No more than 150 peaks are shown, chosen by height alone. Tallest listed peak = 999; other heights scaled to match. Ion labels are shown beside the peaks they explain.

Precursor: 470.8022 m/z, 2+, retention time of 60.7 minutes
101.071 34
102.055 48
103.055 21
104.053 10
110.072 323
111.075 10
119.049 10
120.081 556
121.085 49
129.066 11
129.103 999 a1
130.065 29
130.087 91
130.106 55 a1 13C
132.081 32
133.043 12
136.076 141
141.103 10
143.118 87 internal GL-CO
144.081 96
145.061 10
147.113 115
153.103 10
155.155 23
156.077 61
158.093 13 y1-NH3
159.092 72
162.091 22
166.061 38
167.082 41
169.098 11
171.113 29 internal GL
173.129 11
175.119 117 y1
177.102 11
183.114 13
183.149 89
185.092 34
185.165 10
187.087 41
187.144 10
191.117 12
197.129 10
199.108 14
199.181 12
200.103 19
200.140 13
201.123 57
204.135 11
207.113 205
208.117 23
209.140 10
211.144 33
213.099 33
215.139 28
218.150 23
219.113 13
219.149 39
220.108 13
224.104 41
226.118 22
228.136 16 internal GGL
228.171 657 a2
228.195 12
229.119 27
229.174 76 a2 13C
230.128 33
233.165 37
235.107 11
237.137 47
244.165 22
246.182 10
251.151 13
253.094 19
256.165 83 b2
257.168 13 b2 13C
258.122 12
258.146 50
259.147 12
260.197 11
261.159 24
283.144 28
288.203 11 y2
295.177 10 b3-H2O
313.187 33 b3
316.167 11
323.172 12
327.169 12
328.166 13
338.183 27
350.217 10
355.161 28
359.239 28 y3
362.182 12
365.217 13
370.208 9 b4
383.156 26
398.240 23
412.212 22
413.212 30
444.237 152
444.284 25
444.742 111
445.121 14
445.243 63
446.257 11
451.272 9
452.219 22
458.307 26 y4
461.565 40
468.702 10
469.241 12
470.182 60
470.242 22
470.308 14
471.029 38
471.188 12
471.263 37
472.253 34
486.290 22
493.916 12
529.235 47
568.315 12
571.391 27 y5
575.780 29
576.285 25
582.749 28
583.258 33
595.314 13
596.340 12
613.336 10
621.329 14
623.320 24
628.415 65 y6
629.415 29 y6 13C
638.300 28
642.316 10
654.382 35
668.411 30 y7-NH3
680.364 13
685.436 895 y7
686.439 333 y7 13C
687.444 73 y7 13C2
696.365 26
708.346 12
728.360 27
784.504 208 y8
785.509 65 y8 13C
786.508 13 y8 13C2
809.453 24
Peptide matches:
1. (cam)-VVGGLVALR (0.85)
2. something unlisted (0.15)
Modified residues: carbamidomethylation on the N-terminus
Chemical formula: C42H77N13O11
Calculated mass: 939.5866 Da
Share of listed intensity explained: 47%
Bond coverage: 8 of 8
Taxon: Homo sapiens
Measured neutral mass: 939.590 Da

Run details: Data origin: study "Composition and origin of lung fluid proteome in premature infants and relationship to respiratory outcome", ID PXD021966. The sample material stems from Homo sapiens. Sample details: material: blood plasma; clinical group: intubated premature infant with lung injury. The peptides come from proteins digested with trypsin. Acquired on Q Exactive with HCD.